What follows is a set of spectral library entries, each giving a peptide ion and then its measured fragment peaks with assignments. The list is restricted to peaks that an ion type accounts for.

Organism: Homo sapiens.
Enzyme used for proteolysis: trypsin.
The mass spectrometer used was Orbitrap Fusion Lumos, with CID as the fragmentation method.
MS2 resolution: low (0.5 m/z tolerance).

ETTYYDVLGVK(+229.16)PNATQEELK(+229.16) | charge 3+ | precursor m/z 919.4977
376.22/4.8 y1, 477.22/3.4 b4-H2O, 489.37/4.0 y2, 618.47/5.3 y3, 630.03/15.6 y9 2+
640.32/4.0 b5-H2O, 747.50/8.2 y4, 748.48/3.6 y4 isotope, 750.24/22.2 b11 2+, 808.85/97.9 y10 2+
854.39/17.6 b7-H2O, 858.30/23.6 y11 2+, 872.36/6.5 b7, 873.35/4.3 b7 isotope, 875.43/5.3 y5
876.56/2.6 y5 isotope, 886.82/100.0 y12 2+, 942.96/13.2 y13 2+, 967.50/10.2 b8-H2O, 968.46/7.8 b8-H2O isotope
976.61/4.9 y6, 985.46/8.7 b8, 986.45/6.2 b8 isotope, 992.84/11.1 y14 2+, 1005.64/4.6 b16 2+
1024.46/3.9 b9-H2O, 1042.52/4.9 b9, 1043.48/3.4 b9 isotope, 1050.44/22.8 y15 2+, 1132.09/22.5 y16 2+
1141.50/7.6 b10, 1258.66/51.3 y9, 1259.65/43.0 y9 isotope, 1498.75/6.9 b11, 1499.78/7.6 b11 isotope
Conf.: 0.99

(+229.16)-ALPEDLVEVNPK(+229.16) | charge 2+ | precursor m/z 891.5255
273.19/5.5 a1, 301.24/16.5 b1, 376.26/19.1 y1, 386.21/8.0 a2, 414.26/40.6 b2
455.25/2.3 y2-H2O, 473.31/68.7 y2, 474.20/2.3 y2 isotope, 569.37/5.3 y3-H2O, 587.38/30.6 y3
588.24/1.5 y3 isotope, 640.31/7.3 b4, 684.84/3.2 y10 2+, 686.42/23.6 y4, 741.36/3.9 y11 2+
755.42/72.0 b5, 756.44/3.4 b5 isotope, 797.41/3.7 y5-H2O, 815.48/26.9 y5, 868.49/17.4 b6
882.57/15.8 parent-H2O 2+, 914.53/11.1 y6, 967.51/21.5 b7, 968.50/2.1 b7 isotope, 1009.53/2.2 y7-H2O
1027.62/58.6 y7, 1028.55/5.3 y7 isotope, 1068.55/3.7 a8, 1096.55/34.2 b8, 1097.61/2.4 b8 isotope
1142.63/11.5 y8, 1195.64/39.9 b9, 1196.80/2.7 b9 isotope, 1309.66/54.3 b10, 1310.61/8.2 b10 isotope
1351.61/3.2 y10-NH3, 1368.70/100.0 y10, 1369.73/9.7 y10 isotope, 1481.81/13.7 y11
Conf.: 0.99

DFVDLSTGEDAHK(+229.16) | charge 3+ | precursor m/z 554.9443
235.17/20.3 a2, 263.11/21.4 b2, 362.19/11.1 b3, 376.31/18.8 y1, 377.46/2.3 y1 isotope
443.25/16.7 y6 2+, 477.29/7.4 b4, 478.29/2.9 b4 isotope, 493.88/16.1 y7 2+, 537.29/53.2 y8 2+
540.25/21.3 b10 2+, 549.05/8.4 parent-H2O 3+, 590.29/14.0 b5, 593.92/21.8 y9 2+, 651.41/99.4 y10 2+
677.36/5.6 b6, 700.96/100.0 y11 2+, 774.35/8.7 y12 2+
Conf.: 0.99

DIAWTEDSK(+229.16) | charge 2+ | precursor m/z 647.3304
201.15/5.1 a2, 229.13/7.2 b2, 300.13/14.8 b3, 376.27/25.5 y1, 377.30/2.7 y1 isotope
458.23/10.5 a4, 463.32/17.4 y2, 486.21/26.1 b4, 488.85/8.9 y6-H2O 2+, 497.73/31.6 y6 2+
524.25/16.1 y7-H2O 2+, 533.29/36.7 y7 2+, 559.30/3.3 a5, 569.25/6.1 b5-H2O, 578.38/30.3 y3
587.29/19.0 b5, 638.37/49.7 parent-H2O 2+, 689.38/2.5 y4-H2O, 698.27/7.3 b6-H2O, 707.43/38.4 y4
716.34/12.3 b6, 790.37/4.0 y5-H2O, 808.42/100.0 y5, 831.34/8.4 b7, 900.36/3.1 b8-H2O
918.39/15.3 b8, 994.48/21.1 y6, 1065.53/8.2 y7
Conf.: 0.99

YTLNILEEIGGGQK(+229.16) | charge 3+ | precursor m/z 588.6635
252.71/8.7 y2 2+, 281.19/11.5 y3 2+, 309.71/12.1 y4 2+, 338.25/44.2 y5 2+, 376.23/100.0 y1
377.10/8.5 y1 isotope, 394.80/27.7 y6 2+, 450.39/8.9 y7-H2O 2+, 459.34/53.9 y7 2+, 492.23/7.6 b4
504.30/31.0 y2, 523.87/60.4 y8 2+, 545.40/24.6 b9 2+, 561.35/18.3 y3, 564.84/4.8 b10-H2O 2+
573.88/31.4 b10 2+, 580.34/43.1 y9 2+, 582.64/8.6 parent-H2O 3+, 602.43/6.7 b11 2+, 605.26/27.9 b5
618.41/20.5 y4, 630.93/13.4 b12 2+, 637.03/9.3 y10 2+, 658.35/4.8 y5-NH3, 675.36/36.4 y5
694.90/14.5 b13 2+, 700.41/8.0 b6-H2O, 718.41/26.9 b6, 719.47/5.9 b6 isotope, 741.44/7.8 y12-H2O 2+
750.59/8.1 y12 2+, 829.38/4.6 b7-H2O, 830.42/5.4 b7-NH3, 847.43/26.7 b7, 848.41/6.4 b7 isotope
959.41/5.5 b8-NH3, 976.49/26.7 b8, 1071.59/8.1 b9-H2O, 1089.60/22.2 b9, 1090.53/5.4 b9 isotope
1146.55/10.1 b10, 1147.55/5.0 b10 isotope, 1203.58/6.0 b11, 1260.64/4.8 b12
Conf.: 0.99